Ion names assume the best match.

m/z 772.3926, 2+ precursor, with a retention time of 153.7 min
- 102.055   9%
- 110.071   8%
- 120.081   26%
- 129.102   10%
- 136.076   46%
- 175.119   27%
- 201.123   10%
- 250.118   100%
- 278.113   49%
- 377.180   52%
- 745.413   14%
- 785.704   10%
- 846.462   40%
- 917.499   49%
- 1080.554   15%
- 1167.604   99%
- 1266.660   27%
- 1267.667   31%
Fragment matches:
* 175.12 = y1 +R
* 745.41 = y6
* 846.46 = y7 +T
* 917.50 = y8 +A
* 1080.55 = y9 +Y
* 1167.60 = y10 +S
* 1266.66 = y11 +V
* 278.11 = b2 +NY
* 377.18 = b3 +V
* 250.12 = a2
* 201.12 = internal SL
* 102.06 = imm. E
* 136.08 = imm. Y
* 1267.67 = y11 iso1
Matches: {"NYVSYATSLLQER": "very strong"}
Modified residues: none | Elemental formula: C68H106N18O23 | Precursor error: +1.8 ppm | Bond coverage: 7 of 12 | Protein match: DNA/RNA-binding protein Alba-like domain-containing protein (SHCRBa_119_J13_F_480, A0A059Q012) | Order not shown by the fragments: N1-Y2, S8-E12

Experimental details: Digestion was done with trypsin. Run on Q Exactive.